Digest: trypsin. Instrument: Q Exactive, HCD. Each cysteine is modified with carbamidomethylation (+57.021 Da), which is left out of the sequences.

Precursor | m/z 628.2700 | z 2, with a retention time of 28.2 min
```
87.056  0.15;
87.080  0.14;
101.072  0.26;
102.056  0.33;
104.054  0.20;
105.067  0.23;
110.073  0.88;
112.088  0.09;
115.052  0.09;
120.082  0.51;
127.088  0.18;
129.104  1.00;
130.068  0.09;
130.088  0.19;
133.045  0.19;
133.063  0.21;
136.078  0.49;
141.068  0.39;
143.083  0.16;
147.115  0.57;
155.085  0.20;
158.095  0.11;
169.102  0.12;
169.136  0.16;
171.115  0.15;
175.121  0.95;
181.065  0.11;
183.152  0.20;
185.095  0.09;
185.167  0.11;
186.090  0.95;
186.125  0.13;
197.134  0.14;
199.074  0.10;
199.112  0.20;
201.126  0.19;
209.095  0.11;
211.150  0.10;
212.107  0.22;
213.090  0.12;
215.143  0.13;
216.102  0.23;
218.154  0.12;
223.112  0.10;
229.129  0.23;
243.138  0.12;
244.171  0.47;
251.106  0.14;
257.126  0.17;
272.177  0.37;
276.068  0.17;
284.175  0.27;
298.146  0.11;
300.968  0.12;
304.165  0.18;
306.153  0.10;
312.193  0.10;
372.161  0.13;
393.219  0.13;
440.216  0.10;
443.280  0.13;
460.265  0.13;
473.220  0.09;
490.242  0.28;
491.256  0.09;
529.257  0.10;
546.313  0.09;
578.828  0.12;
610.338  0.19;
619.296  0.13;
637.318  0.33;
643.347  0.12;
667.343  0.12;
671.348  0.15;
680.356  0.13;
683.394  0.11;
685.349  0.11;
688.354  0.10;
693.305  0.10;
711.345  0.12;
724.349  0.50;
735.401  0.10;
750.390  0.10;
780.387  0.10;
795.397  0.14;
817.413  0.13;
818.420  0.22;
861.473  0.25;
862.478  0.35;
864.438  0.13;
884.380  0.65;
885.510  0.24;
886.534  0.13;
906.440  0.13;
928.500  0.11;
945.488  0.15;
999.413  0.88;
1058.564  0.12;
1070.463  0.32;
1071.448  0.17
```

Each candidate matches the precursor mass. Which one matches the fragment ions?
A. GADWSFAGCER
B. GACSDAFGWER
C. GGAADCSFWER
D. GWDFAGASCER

Answer: C
The b and y ion matches total 2 for A, 3 for B, 10 for C and 2 for D.

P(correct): 99%
Labelled peaks:
b(3): 186.090
y(1): 175.121
y(7): 999.413
y(6): 884.380
imm F: 120.082
y(5): 724.349
y(4): 637.318
imm E: 102.056
y(8): 1070.463
y(3): 490.242
imm C(cam): 133.045
y(2): 304.165
b(4): 257.126
a(2): 87.056
b(5): 372.161
a(3): 158.095
b(2): 115.052
imm R-NH3: 112.088
y(3)-NH3: 473.220